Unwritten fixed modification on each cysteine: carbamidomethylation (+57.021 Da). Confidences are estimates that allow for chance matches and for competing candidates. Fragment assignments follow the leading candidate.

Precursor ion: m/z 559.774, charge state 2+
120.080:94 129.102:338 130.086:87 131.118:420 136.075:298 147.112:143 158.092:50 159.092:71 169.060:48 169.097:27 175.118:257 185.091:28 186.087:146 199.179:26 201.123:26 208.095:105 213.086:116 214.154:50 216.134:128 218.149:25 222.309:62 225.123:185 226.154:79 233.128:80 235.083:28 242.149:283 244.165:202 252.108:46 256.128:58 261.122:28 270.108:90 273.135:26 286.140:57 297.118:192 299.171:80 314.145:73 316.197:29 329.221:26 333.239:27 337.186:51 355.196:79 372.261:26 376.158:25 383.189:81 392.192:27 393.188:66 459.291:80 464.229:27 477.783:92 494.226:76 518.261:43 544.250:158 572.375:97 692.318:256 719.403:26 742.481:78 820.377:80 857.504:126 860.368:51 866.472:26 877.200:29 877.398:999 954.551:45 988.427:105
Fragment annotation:
ion	m/z
y(1) +R	175.12
y(3) +SM	393.19
y(4) +A	464.23
y(6) +MP	692.32
y(7) +Q	820.38
y(8) +G	877.40
b(2) +LQ	242.15
b(3) +G	299.17
y(1)-NH3	158.09
y(5)-NH3	544.25
y(8)-NH3	860.37
y(9)-NH3	988.43
y(9)-H2O²⁺	494.23
b(2)-NH3	225.12
a(2)	214.15
PAS internal	256.13
QGQ internal	314.15
First choice: LQGQMPASMR [high, 99%]
PTMs: none | Intensity explained: 41% | Taxon: Mus musculus
Apparently also in the isolation window: YPDGIISKPK (2+, m/z 559.31): y(1) 147.11, y(2) 244.17, b(2) 261.12, y(3) 372.26, y(4) 459.29, y(5) 572.38, y(7) 742.48, y(8) 857.50

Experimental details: The sample originates from Mus musculus. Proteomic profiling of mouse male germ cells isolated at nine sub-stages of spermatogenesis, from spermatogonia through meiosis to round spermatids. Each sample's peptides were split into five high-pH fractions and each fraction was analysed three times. Protease for the digest: trypsin. Spectra from Q Exactive HF, fragmentation method HCD.